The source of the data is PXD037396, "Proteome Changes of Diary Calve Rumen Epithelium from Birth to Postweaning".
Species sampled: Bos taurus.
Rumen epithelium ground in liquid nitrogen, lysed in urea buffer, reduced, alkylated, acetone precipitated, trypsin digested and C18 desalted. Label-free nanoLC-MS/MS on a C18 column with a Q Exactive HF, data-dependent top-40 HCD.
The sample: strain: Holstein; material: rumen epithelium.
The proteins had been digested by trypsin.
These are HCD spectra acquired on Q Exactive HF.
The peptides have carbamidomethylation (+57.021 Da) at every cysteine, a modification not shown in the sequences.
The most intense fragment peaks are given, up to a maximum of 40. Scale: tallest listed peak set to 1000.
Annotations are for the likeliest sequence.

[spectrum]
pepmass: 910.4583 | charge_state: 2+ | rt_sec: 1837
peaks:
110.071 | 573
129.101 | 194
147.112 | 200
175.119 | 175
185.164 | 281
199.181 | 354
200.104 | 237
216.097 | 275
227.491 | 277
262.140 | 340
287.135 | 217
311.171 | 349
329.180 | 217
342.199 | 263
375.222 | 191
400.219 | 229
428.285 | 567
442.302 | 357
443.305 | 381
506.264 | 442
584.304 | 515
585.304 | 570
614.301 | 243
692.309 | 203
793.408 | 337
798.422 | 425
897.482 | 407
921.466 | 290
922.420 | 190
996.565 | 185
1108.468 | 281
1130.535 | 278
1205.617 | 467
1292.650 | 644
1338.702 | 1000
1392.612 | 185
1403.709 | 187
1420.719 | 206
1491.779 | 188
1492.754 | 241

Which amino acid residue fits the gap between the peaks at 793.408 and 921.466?
The residue mass of glutamine (Q) is 128.059, which matches the gap of 128.058.

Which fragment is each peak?
1292.650 y12, 1205.617 y11, 506.264 y4, 311.171 b3-H2O, 262.140 y2, 793.408 y7, 921.466 y8, 400.219 b4, 329.180 b3, 287.135 internal-SQA, 1420.719 y13, 147.112 y1, 129.101 y1-H2O, 375.222 y3

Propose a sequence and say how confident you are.
#1 ISQAQSGNIQSTVMLDK, very high

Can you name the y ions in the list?
y1, y2, y3, y4, y7, y8, y11, y12 and y13.

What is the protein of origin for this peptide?
Signal transducer and activator of transcription (STAT1, A0A3Q1ME65), residues 190 to 206.

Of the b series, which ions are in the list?
b3 and b4.